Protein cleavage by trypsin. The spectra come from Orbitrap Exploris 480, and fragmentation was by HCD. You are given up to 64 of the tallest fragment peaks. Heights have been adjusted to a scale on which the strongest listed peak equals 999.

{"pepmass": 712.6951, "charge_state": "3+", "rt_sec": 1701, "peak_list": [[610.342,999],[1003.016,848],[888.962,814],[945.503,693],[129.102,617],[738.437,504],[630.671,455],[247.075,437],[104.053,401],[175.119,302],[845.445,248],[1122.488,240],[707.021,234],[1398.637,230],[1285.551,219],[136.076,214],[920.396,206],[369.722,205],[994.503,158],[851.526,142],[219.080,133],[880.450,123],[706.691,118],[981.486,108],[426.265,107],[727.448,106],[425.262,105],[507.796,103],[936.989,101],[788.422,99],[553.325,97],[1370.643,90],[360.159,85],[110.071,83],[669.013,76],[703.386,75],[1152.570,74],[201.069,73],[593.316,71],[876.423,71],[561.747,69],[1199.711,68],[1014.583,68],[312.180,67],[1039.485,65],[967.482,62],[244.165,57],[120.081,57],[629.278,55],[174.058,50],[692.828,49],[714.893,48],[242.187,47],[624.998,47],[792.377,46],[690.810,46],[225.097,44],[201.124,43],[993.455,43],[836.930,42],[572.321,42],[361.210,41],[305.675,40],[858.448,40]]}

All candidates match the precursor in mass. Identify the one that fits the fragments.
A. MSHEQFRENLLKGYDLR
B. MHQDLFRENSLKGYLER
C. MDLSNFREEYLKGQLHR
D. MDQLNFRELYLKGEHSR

The peptide is MDLSNFREEYLKGQLHR (C). Tally of matched b and y ions: 4 for A, 3 for B, 28 for C and 5 for D.

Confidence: 99%
Fragment assignments:
y1: 175.119
y2: 312.180
y3: 425.262
y4: 553.325
y5: 610.342
y5^2: 305.675
y6: 738.437
y6^2: 369.722
y7: 851.526
y7^2: 426.265
y8: 1014.583
y8^2: 507.796
y9^2: 572.321
y11^2: 714.893
y12^2: 788.422
y13^2: 845.445
y14^2: 888.962
y15^2: 945.503
y15^3: 630.671
y16^2: 1003.016
y16^3: 669.013
b2: 247.075
b3: 360.159
b8: 993.455
b9: 1122.488
b9^2: 561.747
b10: 1285.551
b11: 1398.637
b13^2: 792.377
b16^2: 981.486
y5-NH3: 593.316
y6-NH3^2: 361.210
y13-NH3^2: 836.930
y14-NH3^2: 880.450
y15-NH3^2: 936.989
y16-NH3^2: 994.503
b11-H2O^2: 690.810
a2: 219.080
a11: 1370.643
precursor-H2O^3: 706.691
precursor-NH3^3: 707.021
internal LS: 201.124
internal LK: 242.187
immonium M: 104.053
immonium H: 110.071
immonium F: 120.081
immonium Y: 136.076